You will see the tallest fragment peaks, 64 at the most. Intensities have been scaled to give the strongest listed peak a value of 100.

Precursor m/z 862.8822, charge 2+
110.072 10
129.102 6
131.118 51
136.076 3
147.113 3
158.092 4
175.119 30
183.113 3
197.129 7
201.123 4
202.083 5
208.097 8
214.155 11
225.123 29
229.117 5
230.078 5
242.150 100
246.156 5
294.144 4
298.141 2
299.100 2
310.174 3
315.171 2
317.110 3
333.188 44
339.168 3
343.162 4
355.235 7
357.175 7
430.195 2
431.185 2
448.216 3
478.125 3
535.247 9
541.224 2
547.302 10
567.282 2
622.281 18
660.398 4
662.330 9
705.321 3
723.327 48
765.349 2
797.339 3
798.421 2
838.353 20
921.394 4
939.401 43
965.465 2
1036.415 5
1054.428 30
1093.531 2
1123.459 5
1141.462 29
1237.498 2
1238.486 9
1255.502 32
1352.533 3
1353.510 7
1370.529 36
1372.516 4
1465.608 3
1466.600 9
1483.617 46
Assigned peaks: 158.09 -> y1-NH3; 175.12 -> y1; 201.12 -> internal-LD-CO; 202.08 -> internal-NS; 214.16 -> a2; 225.12 -> b2-NH3; 229.12 -> internal-LD; 230.08 -> internal-DN; 242.15 -> b2; 246.16 -> y2; 299.10 -> internal-DNS-H2O; 317.11 -> internal-DNS; 333.19 -> y3; 343.16 -> internal-LDN; 355.24 -> b3; 357.18 -> internal-QLD; 430.20 -> internal-LDNS; 431.19 -> y4-NH3; 448.22 -> y4; 535.25 -> y5; 567.28 -> b5-NH3; 622.28 -> y6; 705.32 -> y7-H2O; 723.33 -> y7; 797.34 -> y15-H2O++; 838.35 -> y8; 921.39 -> y9-H2O; 939.40 -> y9; 1036.42 -> y10-H2O; 1054.43 -> y10; 1123.46 -> y11-H2O; 1141.46 -> y11; 1237.50 -> y12-H2O; 1238.49 -> y12-NH3; 1255.50 -> y12; 1353.51 -> y13-NH3; 1370.53 -> y13; 1465.61 -> y14-H2O; 1466.60 -> y14-NH3; 1483.62 -> y14
Peptide matches:
  LQLDNSDTDTSSDSAR, 0.99
Calculated mass: 1723.7497 Da
Precursor error: +0.1 ppm
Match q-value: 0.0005

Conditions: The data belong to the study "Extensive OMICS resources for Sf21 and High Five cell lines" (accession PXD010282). Organisms in this study: Spodoptera frugiperda and Trichoplusia ni. Experimental condition: strain: Sf21; material: cells; extract: tryptic peptides, high pH reversed-phase prefractionated; method: MaxQuant Andromeda peak list, HCD FTMS. Cleavage enzyme: trypsin. Where isotope peaks gave a fragment's charge, it was converted to its singly charged m/z.